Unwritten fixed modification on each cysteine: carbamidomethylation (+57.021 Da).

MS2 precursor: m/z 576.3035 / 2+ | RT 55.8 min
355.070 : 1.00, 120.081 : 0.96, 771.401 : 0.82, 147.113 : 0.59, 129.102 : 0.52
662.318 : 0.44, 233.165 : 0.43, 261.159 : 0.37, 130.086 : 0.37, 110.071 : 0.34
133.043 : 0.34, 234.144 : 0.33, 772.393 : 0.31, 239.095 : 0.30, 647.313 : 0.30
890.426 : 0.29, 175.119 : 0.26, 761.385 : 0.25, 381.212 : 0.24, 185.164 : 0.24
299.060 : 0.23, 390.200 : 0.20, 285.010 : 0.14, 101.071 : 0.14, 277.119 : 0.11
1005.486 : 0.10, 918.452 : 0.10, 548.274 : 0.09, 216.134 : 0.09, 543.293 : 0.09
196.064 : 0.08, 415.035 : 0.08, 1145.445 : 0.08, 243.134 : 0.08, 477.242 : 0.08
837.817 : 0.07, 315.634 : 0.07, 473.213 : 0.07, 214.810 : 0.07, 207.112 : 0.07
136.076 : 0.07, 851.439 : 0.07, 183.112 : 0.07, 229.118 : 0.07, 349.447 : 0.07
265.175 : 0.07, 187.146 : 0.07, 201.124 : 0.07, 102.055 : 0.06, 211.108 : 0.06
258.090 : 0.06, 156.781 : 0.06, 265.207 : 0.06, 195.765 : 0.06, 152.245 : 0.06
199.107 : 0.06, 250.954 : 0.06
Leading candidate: SRGEIIDFSK, probability 0.95
Modified residues: none | Formula: C50H82N14O17 | Error: -5.0 ppm | Share of listed intensity explained: 37% | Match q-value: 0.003 | Precursor neutral mass: 1150.592 Da | Order not fixed by the main ion series: S1-G3, E4-I5, I6-D7
Ions assigned:
Imm-F: 120.081
b7: 771.401
y1: 147.113
y1-H2O: 129.102
y1-NH3: 130.086
y2: 234.144
y3: 381.212
b9: 1005.486
b8: 918.452
y2-H2O: 216.134
b5: 543.293
y7: 851.439
Imm-E: 102.055

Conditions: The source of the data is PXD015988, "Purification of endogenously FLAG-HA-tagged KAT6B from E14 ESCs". Material from Mus musculus was analysed. Recorded for this sample: strain: E14 embryonic stem cells; material: nuclear extract; genotype: endogenous N-terminal FLAG-HA-tagged Kat6b; treatment: FLAG affinity purification, bait KAT6B; extract: anti-FLAG pull-down eluate, in-gel trypsin digest. Digestion enzyme: trypsin. Precursors were fragmented using HCD; instrument: Orbitrap Fusion Lumos.